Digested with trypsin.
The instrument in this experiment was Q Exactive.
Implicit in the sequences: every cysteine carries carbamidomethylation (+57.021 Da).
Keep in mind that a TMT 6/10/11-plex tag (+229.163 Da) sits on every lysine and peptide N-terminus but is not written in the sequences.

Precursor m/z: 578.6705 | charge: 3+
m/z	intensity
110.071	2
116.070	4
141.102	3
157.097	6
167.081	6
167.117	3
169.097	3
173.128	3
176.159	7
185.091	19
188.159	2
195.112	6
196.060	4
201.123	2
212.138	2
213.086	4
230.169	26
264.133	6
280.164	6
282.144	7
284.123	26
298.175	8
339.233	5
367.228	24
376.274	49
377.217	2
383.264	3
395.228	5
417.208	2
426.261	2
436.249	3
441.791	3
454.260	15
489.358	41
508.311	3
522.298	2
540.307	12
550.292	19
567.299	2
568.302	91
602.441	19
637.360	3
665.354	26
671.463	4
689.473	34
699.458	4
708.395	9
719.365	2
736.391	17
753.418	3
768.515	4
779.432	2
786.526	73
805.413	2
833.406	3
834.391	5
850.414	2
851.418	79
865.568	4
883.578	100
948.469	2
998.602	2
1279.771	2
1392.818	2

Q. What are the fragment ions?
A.
m/z 883.58: y6
m/z 568.30: b3
m/z 851.42: b6
m/z 786.53: y5
m/z 376.27: y1
m/z 489.36: y2
m/z 689.47: y4
m/z 230.17: intact tag
m/z 665.35: b4
m/z 284.12: int(PAD)
m/z 367.23: b1
m/z 602.44: y3
m/z 185.09: int(PS)
m/z 550.29: b3-H2O
m/z 736.39: b5
m/z 454.26: b2
m/z 540.31: a3
m/z 708.40: a5
m/z 298.18: int(PSL)
m/z 282.14: int(PPS)
m/z 167.08: int(PS-H2O)
m/z 264.13: int(PPS-H2O)
m/z 195.11: int(PP)
m/z 280.16: int(PSL-H2O)
m/z 157.10: int(PS-CO)
m/z 339.23: a1
m/z 395.23: int(PPSL)
m/z 834.39: b6-NH3
m/z 865.57: y6-H2O
m/z 768.52: y5-H2O
m/z 671.46: y4-H2O
m/z 213.09: int(DP)
m/z 167.12: int(PP-CO)
m/z 637.36: a4
m/z 169.10: int(PA)
m/z 508.31: int(PPSLI)
m/z 173.13: int(SL-CO)
m/z 141.10: int(PA-CO)
m/z 436.25: b2-H2O
m/z 833.41: b6-H2O
m/z 426.26: a2
m/z 201.12: int(SL)
m/z 719.37: b5-NH3
m/z 110.07: imm(H)
m/z 948.47: b7
m/z 998.60: y7
m/z 417.21: b6-H2O++

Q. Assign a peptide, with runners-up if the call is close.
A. HSNPADPPSLIK (99%)

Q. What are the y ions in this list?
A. y1, y2, y3, y4, y5, y6 and y7.

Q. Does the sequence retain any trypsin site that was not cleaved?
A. Missed sites: 0.